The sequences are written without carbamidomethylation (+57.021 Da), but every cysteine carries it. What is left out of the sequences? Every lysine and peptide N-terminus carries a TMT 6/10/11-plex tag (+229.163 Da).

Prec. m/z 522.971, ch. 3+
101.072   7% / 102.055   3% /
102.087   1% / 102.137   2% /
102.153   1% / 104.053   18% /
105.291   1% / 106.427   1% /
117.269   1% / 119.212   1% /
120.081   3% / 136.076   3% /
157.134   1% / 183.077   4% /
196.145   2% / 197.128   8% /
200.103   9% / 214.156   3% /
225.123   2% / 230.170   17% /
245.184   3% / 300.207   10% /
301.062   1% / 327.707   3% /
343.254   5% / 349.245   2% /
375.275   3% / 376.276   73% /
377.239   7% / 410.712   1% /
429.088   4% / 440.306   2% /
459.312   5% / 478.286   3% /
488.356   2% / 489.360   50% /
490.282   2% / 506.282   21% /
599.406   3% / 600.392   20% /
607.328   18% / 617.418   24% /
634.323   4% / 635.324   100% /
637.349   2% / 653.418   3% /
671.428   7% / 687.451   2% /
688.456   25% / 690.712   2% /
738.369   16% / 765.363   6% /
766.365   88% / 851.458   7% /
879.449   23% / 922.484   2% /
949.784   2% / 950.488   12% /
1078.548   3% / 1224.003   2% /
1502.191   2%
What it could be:
1) FEEMIAQIK	99%
Mods: only the fixed ones
Chemical formula: C66[13C]8H121N13[15N]2O19S
Calculated monoisotopic mass: 1565.8893 Da
Bonds covered: 8 of 8
Protein match: T-complex protein 1 subunit epsilon (Cct5, Q68FQ0)
Organism: Rattus norvegicus
Neutral mass: 1565.891 Da
Assignments: 101.072 [Q immonium]; 102.055 [E immonium]; 104.053 [M immonium]; 120.081 [F immonium]; 200.103 [int AQ]; 230.170 [intact tag]; 245.184 [y2(2+)]; 349.245 [a1]; 376.276 [y1]; 377.239 [b1]; 478.286 [a2]; 489.360 [y2]; 506.282 [b2]; 599.406 [y3-H2O]; 600.392 [y3-NH3]; 607.328 [a3]; 617.418 [y3]; 635.324 [b3]; 671.428 [y4-NH3]; 688.456 [y4]; 738.369 [a4]; 766.365 [b4]; 851.458 [a5]; 879.449 [b5]; 950.488 [b6]; 1078.548 [b7]

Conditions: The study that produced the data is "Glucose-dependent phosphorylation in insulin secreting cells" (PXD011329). The sample was prepared from Rattus norvegicus. Experimental condition: strain: INS-1E; material: cell lysate; medium: Krebs-Ringer bicarbonate HEPES buffer; multiplexed conditions: high glucose 16.7 mM and low glucose 2.5 mM at 5, 30 and 60 min. The peptides come from proteins digested with trypsin. Instrument used: LTQ Orbitrap Elite.